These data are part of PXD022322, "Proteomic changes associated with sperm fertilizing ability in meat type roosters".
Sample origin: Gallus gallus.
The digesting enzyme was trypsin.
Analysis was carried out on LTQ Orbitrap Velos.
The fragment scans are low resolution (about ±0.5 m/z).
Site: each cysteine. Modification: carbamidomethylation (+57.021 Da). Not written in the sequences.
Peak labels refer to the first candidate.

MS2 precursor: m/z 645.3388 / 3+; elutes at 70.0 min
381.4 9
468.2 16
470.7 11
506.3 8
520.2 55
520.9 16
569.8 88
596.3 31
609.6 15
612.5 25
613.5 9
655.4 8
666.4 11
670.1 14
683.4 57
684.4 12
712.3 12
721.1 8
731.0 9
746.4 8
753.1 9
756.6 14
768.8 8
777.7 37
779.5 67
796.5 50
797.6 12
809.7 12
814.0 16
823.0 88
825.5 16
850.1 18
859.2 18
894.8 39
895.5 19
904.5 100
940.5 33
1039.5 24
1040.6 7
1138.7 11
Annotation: 569.8 b10(2+) | 779.5 y7-17 | 683.4 y6 | 520.2 b9(2+) | 796.5 y7 | 894.8 b16(2+) | 777.7 b14(2+) | 940.5 b8 | 596.3 y5 | 1039.5 b9 | 895.5 y8 | 850.1 b15-18(2+) | 859.2 b15(2+) | 468.2 y4 | 825.5 b7 or y15(2+) | 670.1 b12(2+) | 797.6 y7+i | 712.3 b6 | 470.7 b8(2+) | 1138.7 b10 | 655.4 b5 | 1040.6 b9+i
Rank 1: HFIEQGIDVVLSQSYAK
Certainty: 99%
Calculated monoisotopic mass: 1932.9945 Da
Precursor mass error: +0.0 ppm
Backbone bonds with an ion: 11 of 16
Neutral mass: 1932.995 Da
Order taken from the database: H1-Q5, I7-D8